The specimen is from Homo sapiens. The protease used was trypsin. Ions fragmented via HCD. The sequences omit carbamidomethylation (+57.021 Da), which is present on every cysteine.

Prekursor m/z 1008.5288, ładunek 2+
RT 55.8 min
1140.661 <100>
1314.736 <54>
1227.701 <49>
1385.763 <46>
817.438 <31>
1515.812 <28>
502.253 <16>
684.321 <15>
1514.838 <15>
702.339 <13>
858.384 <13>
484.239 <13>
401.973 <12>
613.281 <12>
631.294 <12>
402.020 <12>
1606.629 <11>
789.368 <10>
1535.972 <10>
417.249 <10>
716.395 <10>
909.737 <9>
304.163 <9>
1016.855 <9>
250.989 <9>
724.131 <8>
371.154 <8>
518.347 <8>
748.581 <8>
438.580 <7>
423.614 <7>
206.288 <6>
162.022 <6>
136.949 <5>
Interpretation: ETSALEASSPLLTGQ[Deamidated]ILER
Probability: 0.99
Elemental formula: C86H146N22O33; Calculated mass: 2015.0423 Da; Intensity explained: 71%; Bond coverage: 9 of 18; Species: Homo sapiens; Precursor neutral mass: 2015.043 Da; Order not shown by the fragments: E1-L5, P10-L12, G14-I16, E18-R19
Explained peaks:
304.163 y2
371.154 b4-H2O
417.249 y3
484.239 b5-H2O
502.253 b5
613.281 b6-H2O
631.294 b6
684.321 b7-H2O
702.339 b7
716.395 y6
789.368 b8
817.438 y7
858.384 b9-H2O
1140.661 y10
1227.701 y11
1314.736 y12
1385.763 y13